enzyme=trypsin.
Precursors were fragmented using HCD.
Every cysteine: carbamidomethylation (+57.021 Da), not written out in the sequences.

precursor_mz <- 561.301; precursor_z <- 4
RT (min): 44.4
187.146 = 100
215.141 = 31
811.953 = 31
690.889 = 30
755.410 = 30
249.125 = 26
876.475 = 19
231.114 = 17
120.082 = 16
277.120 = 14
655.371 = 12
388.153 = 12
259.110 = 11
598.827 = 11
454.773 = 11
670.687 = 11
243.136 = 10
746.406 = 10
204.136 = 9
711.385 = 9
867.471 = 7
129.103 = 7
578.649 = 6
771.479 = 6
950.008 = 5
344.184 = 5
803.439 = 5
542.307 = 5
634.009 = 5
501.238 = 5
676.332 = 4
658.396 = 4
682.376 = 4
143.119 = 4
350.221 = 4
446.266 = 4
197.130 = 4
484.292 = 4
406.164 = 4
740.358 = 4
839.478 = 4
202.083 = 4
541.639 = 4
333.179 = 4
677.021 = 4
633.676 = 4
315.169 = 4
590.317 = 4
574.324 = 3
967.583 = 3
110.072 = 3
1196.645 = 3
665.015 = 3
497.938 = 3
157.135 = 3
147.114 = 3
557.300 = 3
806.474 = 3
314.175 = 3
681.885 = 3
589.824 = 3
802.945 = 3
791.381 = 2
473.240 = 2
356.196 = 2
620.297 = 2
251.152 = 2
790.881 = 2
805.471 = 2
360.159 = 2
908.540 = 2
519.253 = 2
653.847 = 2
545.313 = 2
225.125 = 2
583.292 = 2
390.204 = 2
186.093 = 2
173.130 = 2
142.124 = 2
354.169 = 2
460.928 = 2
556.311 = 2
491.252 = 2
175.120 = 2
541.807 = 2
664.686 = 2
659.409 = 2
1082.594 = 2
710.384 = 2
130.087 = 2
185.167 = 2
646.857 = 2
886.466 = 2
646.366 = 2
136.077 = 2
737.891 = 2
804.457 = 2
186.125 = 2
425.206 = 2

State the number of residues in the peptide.
19 residues long.

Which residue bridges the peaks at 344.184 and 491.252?
Peak-to-peak difference 147.068; matches phenylalanine (F), residue mass 147.068.

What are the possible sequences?
TLEFELEALNDKKHQLEGK, probability 99%

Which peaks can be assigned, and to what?
a2	187.146
b2	215.141
y14^2+	811.953
y12^2+	690.889
y13^2+	755.410
int. EF-CO	249.125
y15^2+	876.475
Imm-F	120.082
int. EF	277.120
y11^2+	655.371
int. EFE-H2O	388.153
int. EF-H2O	259.110
y10^2+	598.827
int. LE	243.136
y13-H2O^2+	746.406
y2	204.136
y6	711.385
y15-H2O^2+	867.471
y1-H2O	129.103
y16^2+	950.008
b3	344.184
y14-NH3^2+	803.439
y16^3+ isotope	634.009
y12-NH3^2+	682.376
y4	446.266
b2-H2O	197.130
y8^2+	484.292
int. EFE	406.164
y7	839.478
y14^3+	541.639
y3	333.179
y16^3+	633.676
y3-H2O	315.169
y10-NH3^2+	590.317
y5	574.324
y8	967.583
Imm-H	110.072
y10	1196.645
y1	147.114
y5-NH3	557.300
int. LEA	314.175
y12-H2O^2+	681.885
y10-H2O^2+	589.824
y14-H2O^2+	802.945
b4-H2O	473.240
y6^2+	356.196
b5	620.297
int. LEFE	519.253
int. LE-H2O	225.125
int. LEF	390.204
y12^3+	460.928
y5-H2O	556.311
b4	491.252
y9^2+	541.807
y1-NH3	130.087
y11-NH3^2+	646.857
y11-H2O^2+	646.366
y2-H2O	186.125

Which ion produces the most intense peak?
m/z 187.146 is due to a2, that is, the first 2 residues (TL), charge 1+, minus CO.